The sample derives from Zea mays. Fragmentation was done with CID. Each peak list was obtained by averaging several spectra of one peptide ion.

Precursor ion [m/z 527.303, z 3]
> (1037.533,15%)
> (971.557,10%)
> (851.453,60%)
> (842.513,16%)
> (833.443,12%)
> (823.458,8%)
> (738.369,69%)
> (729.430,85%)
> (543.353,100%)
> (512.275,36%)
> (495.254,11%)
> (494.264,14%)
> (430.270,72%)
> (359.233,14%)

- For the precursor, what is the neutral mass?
  1578.887 Da, which is the difference m/z − 1.00728 multiplied by 3.

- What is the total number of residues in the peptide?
  Its length is 14 residues.

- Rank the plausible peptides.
  KNPATPELWLAAIR, 99%

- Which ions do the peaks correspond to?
  359.233: y3, 430.270: y4, 494.264: b5-H2O, 495.254: b5-NH3, 512.275: b5, 543.353: y5, 729.430: y6, 738.369: b7, 823.458: a8, 833.443: b8-H2O, 842.513: y7, 851.453: b8, 971.557: y8, 1037.533: b9

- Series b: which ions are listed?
  b5, b7, b8 and b9.

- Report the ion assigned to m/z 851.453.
  The annotation at m/z 851.453 is b8, which stands for the first 8 residues (KNPATPEL), charge 1+.

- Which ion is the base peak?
  At m/z 543.353: y5, corresponding to the last 5 residues (LAAIR), charge 1+.

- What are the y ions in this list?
  y3, y4, y5, y6, y7 and y8.